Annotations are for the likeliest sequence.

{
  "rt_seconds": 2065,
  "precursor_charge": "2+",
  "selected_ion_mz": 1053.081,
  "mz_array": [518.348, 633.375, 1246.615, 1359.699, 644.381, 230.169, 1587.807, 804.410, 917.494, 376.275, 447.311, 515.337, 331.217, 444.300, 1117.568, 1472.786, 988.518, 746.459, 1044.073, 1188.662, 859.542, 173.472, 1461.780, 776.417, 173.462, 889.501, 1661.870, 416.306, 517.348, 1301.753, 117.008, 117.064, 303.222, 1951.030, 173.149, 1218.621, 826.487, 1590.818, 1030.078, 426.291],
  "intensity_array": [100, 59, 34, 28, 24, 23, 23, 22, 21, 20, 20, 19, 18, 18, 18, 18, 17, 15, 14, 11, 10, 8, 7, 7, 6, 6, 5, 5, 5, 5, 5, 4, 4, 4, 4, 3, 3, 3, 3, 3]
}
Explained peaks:
376.275 y1 +K(+229.16)
447.311 y2 +A
518.348 y3 +A
633.375 y4 +N(+0.98)
746.459 y5 +I
859.542 y6 +L
1188.662 y9 +AEE
1301.753 y10 +L
1461.780 y11 +C(+57.02)
1590.818 y12 +E
1661.870 y13 +A
331.217 b1 +(+229.16)-T
444.300 b2 +I
515.337 b3 +A
644.381 b4 +E
804.410 b5 +C(+57.02)
917.494 b6 +L
1117.568 b8 +AE
1246.615 b9 +E
1359.699 b10 +L
1472.786 b11 +I
1587.807 b12 +N(+0.98)
426.291 b2-H2O
303.222 a1
416.306 a2
776.417 a5
889.501 a6
1218.621 a9
1044.073 precursor-H2O++
230.169 cleaved tag
Proposed peptides:
1. (+229.16)-TIAEC(+57.02)LAEELIN(+0.98)AAK(+229.16) (confidence 99%)
Theoretical neutral mass: 2104.1492 Da
Explained intensity: 91%
Bond coverage: 13 of 14
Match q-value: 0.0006
From protein: 40S ribosomal protein s5-like protein (CTHT_0015350, G0S1Z0)
Protein positions: 176-190
Residues whose order the peaks leave open: A7-E8

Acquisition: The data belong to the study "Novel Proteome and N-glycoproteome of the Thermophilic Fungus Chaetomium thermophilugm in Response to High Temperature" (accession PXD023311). The sample was sourced from Thermochaetoides thermophila. Sample details: strain: CGMCC 3.17990; material: mycelium; medium: CCM medium; time: 3 days growth; temperature: 30, 50 and 55 °C mixed in one TMT set; fraction: 10. The peptides come from proteins digested with trypsin. Spectra were acquired by HCD fragmentation; the instrument was Q Exactive Plus.